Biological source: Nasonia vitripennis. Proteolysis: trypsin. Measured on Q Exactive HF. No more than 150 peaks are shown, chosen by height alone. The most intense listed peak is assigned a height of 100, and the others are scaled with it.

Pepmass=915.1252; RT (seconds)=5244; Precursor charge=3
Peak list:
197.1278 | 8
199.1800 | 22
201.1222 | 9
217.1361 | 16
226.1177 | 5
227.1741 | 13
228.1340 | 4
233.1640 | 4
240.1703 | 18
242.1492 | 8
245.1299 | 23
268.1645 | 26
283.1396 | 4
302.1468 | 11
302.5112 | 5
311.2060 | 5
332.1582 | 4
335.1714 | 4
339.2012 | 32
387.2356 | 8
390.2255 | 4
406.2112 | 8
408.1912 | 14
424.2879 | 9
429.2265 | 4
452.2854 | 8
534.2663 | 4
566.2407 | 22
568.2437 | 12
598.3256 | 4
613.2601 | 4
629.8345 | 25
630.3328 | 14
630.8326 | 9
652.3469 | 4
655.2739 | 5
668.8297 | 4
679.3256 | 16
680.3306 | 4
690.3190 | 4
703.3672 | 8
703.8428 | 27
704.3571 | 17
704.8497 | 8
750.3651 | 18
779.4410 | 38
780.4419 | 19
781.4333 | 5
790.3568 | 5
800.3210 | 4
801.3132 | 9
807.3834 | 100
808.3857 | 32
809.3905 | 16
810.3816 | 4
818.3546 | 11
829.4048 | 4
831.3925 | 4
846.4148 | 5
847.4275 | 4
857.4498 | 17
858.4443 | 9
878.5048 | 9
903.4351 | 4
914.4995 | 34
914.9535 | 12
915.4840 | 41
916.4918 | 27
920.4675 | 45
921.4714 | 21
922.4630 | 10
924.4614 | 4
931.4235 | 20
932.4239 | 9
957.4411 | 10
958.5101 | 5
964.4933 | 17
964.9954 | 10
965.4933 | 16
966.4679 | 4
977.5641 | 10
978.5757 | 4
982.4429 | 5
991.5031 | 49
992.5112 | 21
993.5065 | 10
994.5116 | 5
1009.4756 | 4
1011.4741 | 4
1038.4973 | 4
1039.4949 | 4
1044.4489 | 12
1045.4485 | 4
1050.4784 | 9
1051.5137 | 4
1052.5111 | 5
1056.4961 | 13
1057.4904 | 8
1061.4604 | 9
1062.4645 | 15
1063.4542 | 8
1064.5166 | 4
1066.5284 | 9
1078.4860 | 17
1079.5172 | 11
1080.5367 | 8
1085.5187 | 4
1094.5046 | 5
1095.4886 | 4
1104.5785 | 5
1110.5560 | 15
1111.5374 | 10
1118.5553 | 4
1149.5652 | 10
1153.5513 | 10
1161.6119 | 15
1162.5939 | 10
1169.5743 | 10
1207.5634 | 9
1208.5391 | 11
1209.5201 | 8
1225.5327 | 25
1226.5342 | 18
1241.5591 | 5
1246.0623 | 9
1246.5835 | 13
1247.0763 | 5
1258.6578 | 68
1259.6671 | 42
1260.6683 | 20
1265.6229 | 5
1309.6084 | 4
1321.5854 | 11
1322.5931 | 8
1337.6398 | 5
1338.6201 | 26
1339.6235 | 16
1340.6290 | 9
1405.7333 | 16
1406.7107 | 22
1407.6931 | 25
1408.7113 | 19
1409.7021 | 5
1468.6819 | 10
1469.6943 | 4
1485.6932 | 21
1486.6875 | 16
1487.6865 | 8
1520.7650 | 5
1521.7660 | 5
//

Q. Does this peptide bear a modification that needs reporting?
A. Yes, the peptide is modified: carbamidomethylation on C22.

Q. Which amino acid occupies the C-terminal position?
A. Lysine (K)

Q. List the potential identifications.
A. MLYPGQGNNSYIFPGIALGAIC(+57.02)AGMK
ID confidence: probable
Other possibilities: none found

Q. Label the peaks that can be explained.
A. 335.1714 y3 | 406.2112 y4 | 566.2407 y5 | 679.3256 y6 | 750.3651 y7 | 807.3834 y8 | 920.4675 y9 | 991.5031 y10 | 1104.5785 y11 | 1161.6119 y12 | 1258.6578 y13 | 629.8345 y13(2+) | 1405.7333 y14 | 703.3672 y14(2+) | 245.1299 b2 | 408.1912 b3 | 690.3190 b6 | 1062.4645 b10 | 1225.5327 b11 | 1338.6201 b12 | 1485.6932 b13 | 790.3568 y8-NH3 | 903.4351 y9-NH3 | 1111.5374 y22-NH3(2+) | 1044.4489 b10-H2O | 1321.5854 b12-NH3 | 217.1361 a2 | 242.1492 int(GIA) | 268.1645 int(PGI) | 283.1396 int(PGQ) | 302.1468 int(FPG) | 339.2012 int(PGIA) | 452.2854 int(PGIAL) | 568.2437 int(PGQGNN) | 630.3328 y13(2+)+i | 630.8326 y13(2+)+2i | 680.3306 y6+i | 808.3857 y8+i | 809.3905 y8+2i | 921.4714 y9+i | 992.5112 y10+i | 993.5065 y10+2i | 994.5116 y10+3i | 1045.4485 b10-H2O+i | 1226.5342 b11+i | 1259.6671 y13+i | 1260.6683 y13+2i | 1322.5931 b12-NH3+i | 1339.6235 b12+i | 1340.6290 b12+2i | 1486.6875 b13+i | 1487.6865 b13+2i

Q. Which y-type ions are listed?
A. y3, y4, y5, y6, y7, y8, y9, y10, y11, y12, y13 and y14.

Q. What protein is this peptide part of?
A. Malic enzyme (A0A7M7LK23), residues 537 to 562; number of other genes with the same peptide: 1.

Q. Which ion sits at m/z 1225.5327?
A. At m/z 1225.5327: b11, corresponding to the first 11 residues (MLYPGQGNNSY), charge 1+.

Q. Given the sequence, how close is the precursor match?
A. The mass error is +7.5 ppm, as the calculated m/z is 915.1183.